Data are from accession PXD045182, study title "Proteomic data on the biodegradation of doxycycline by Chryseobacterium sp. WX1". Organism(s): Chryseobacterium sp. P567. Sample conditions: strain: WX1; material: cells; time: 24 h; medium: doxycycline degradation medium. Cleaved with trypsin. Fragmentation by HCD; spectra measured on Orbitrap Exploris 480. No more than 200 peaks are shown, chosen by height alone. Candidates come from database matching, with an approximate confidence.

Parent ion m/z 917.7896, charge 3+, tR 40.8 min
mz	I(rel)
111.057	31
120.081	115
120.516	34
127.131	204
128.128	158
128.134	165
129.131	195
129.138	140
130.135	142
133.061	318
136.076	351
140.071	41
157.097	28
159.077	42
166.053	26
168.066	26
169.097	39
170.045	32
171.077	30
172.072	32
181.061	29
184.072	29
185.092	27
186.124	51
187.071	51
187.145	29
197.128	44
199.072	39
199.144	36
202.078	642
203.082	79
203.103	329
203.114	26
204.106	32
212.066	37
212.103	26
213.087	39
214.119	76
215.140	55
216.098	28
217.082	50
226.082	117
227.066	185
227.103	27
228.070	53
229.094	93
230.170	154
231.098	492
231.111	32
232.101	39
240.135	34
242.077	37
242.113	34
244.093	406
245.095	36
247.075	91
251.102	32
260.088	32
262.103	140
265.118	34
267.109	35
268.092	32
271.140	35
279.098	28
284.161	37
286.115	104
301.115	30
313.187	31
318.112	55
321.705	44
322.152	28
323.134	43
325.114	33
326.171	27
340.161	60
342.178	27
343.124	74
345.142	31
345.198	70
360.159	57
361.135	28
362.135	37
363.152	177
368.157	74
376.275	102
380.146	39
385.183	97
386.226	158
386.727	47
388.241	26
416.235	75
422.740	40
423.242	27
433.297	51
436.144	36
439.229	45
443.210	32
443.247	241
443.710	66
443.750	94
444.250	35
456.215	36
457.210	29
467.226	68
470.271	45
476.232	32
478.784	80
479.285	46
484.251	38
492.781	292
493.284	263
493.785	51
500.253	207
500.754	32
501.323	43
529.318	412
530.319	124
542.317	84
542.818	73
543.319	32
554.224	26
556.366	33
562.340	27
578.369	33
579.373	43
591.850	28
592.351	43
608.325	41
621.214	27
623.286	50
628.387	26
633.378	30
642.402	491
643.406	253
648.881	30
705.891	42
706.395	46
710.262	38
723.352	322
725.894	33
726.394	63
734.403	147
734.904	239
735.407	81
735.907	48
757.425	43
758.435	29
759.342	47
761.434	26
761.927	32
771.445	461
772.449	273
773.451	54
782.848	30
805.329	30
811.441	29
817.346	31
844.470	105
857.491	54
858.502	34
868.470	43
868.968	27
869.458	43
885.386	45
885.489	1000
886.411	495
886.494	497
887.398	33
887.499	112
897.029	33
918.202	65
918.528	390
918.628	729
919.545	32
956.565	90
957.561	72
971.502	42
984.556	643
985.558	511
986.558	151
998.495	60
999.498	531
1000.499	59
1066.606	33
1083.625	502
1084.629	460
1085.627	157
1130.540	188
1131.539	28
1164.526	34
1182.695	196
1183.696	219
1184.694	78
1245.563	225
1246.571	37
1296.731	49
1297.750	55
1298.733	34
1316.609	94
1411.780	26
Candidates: {"[+229.1629]-DALLENVVVNNGVADYTDGSITEN": "99%"}
Modifications: a TMT 6/10/11-plex tag on the N-terminus
Molecular formula: C114[13C]4H188N29[15N]O45
Calculated monoisotopic mass: 2750.3449 Da
Precursor error: +0.7 ppm
Termini: one end was not made by the enzyme
Order not shown by the fragments: N11-S20
Interpreted peaks: 133.061 y(1) +N | 262.103 y(2) +E | 363.152 y(3) +T | 476.232 y(4) +I | 345.198 b(1) +[+229.1629]-D | 416.235 b(2) +A | 529.318 b(3) +L | 642.402 b(4) +L | 771.445 b(5) +E | 885.489 b(6) +N | 984.556 b(7) +V | 1083.625 b(8) +V | 1182.695 b(9) +V | 1296.731 b(10) +N | 244.093 y(2)-H2O | 345.142 y(3)-H2O | 868.470 b(6)-NH3 | 1066.606 b(8)-NH3 | 388.241 a(2) | 501.323 a(3) | 857.491 a(6) | 956.565 a(7) | 242.077 internal-DGS-H2O | 260.088 internal-DGS | 271.140 internal-NGV | 286.115 internal-NNG | 313.187 internal-NVV | 342.178 internal-NGVA | 361.135 internal-TDGS | 362.135 internal-DYT-H2O | 380.146 internal-DYT | 385.183 internal-VNNG | 136.076 immonium Y | 230.170 tag ion | 127.131 reporter ion | 128.128 reporter ion | 128.134 reporter ion | 129.131 reporter ion | 129.138 reporter ion | 130.135 reporter ion | 245.095 y(2)-H2O 13C | 530.319 b(3) 13C | 643.406 b(4) 13C | 772.449 b(5) 13C | 773.451 b(5) 13C2 | 858.502 a(6) 13C | 886.494 b(6) 13C | 887.499 b(6) 13C2 | 957.561 a(7) 13C | 985.558 b(7) 13C | 986.558 b(7) 13C2 | 1084.629 b(8) 13C | 1085.627 b(8) 13C2 | 1183.696 b(9) 13C | 1184.694 b(9) 13C2